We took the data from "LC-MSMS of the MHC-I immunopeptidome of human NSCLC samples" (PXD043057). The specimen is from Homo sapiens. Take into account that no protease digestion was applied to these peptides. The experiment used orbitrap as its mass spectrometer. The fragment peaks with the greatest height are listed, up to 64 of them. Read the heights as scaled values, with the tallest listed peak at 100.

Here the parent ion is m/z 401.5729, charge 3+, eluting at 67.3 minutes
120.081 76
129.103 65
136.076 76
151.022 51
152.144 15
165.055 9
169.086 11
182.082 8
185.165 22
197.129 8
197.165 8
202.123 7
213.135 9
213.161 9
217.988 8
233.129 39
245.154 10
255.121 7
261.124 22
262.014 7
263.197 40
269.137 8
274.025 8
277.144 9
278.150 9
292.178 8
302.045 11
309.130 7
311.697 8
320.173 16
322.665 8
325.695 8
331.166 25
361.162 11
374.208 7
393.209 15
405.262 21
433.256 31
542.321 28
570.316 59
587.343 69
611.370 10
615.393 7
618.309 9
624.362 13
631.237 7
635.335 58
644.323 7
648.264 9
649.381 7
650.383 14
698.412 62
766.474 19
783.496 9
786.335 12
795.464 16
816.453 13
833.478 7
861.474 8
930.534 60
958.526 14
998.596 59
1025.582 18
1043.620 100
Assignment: RYLHKPYLI
Assignment confidence: almost certain
Modifications: none
Precursor mass error: -0.2 ppm
Cleavages seen: 6 of 8
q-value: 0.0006
From protein: Tubulin monoglutamylase TTLL4 (TTLL4, Q14679)
Position in protein: 750-758
Protein's organism: Homo sapiens
Order not shown by the fragments: R1-Y2
Explained peaks: 136.076 immonium Y | 292.178 a2 | 320.173 b2 | 374.208 internal PYL | 405.262 a3 | 433.256 b3 | 542.321 a4 | 570.316 b4 | 698.412 b5 | 795.464 b6 | 930.534 a7 | 958.526 b7